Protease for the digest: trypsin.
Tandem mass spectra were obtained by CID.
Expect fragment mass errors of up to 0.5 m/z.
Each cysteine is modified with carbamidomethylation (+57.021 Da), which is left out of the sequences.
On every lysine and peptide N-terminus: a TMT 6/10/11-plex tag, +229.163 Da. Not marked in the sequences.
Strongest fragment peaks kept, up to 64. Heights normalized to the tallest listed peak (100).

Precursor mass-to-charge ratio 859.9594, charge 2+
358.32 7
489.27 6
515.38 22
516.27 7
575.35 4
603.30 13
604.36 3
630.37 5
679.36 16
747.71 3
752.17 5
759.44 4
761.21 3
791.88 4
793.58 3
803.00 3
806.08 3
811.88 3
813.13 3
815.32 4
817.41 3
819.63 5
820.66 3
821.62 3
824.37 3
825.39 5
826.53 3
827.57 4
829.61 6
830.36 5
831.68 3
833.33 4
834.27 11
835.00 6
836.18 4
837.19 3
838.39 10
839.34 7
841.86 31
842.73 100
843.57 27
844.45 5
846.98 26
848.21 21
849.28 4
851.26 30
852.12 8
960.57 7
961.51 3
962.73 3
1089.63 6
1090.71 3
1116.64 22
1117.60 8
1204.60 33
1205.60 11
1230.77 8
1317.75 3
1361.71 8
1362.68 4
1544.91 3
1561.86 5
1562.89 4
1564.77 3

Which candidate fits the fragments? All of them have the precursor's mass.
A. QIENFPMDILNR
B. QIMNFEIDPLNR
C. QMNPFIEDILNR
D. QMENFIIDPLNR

C, sequence QMNPFIEDILNR. Matched b and y ions per candidate: 9 for A, 5 for B, 15 for C and 6 for D.

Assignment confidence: 0.99
Matched peaks: 358.32 -> b1; 489.27 -> b2; 515.38 -> y4; 516.27 -> y4 13C; 575.35 -> a3; 603.30 -> b3; 604.36 -> b3 13C; 630.37 -> y5; 759.44 -> y6; 830.36 -> b5-17; 851.26 -> p-18^2; 960.57 -> b6; 961.51 -> b6 13C; 1089.63 -> b7; 1090.71 -> b7 13C; 1116.64 -> y9; 1117.60 -> y9 13C; 1204.60 -> b8; 1205.60 -> b8 13C; 1230.77 -> y10; 1317.75 -> b9; 1361.71 -> y11; 1362.68 -> y11 13C; 1544.91 -> b11